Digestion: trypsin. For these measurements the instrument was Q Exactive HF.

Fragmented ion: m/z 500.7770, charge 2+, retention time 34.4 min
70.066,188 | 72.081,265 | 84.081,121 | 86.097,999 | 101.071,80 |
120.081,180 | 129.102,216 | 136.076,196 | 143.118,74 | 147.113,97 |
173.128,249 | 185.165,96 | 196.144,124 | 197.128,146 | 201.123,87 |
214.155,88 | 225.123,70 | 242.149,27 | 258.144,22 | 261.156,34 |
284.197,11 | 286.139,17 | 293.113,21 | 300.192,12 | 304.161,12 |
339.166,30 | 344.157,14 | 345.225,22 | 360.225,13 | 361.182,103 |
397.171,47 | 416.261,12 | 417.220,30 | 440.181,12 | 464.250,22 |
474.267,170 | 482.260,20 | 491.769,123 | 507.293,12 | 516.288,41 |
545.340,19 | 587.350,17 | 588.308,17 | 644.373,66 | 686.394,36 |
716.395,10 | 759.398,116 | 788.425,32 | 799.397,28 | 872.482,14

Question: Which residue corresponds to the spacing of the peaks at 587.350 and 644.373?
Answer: They sit 57.023 apart, and that matches glycine (G) (residue mass 57.021).

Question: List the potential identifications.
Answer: QLDGILGER
Confidence: 99%

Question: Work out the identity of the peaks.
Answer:
86.10,imm(L/I)
474.27,y4
491.77,precursor-H2O++
759.40,y7
361.18,y3
214.16,a2
101.07,a1
225.12,b2-NH3
644.37,y6
397.17,b4-NH3
339.17,b3-H2O
242.15,b2
587.35,y5
286.14,int LDG
344.16,y3-NH3
872.48,y8
304.16,y2
284.20,int GIL

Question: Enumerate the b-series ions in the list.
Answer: b2.

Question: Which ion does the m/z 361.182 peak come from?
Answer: The ion at m/z 361.182 is y3, corresponding to the last 3 residues (GER), charge 1+.

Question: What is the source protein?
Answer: Keratin, type II cytoskeletal 5 (A0A8C2RWS0), residues 230 to 238; it is shared, with other genes numbering 6.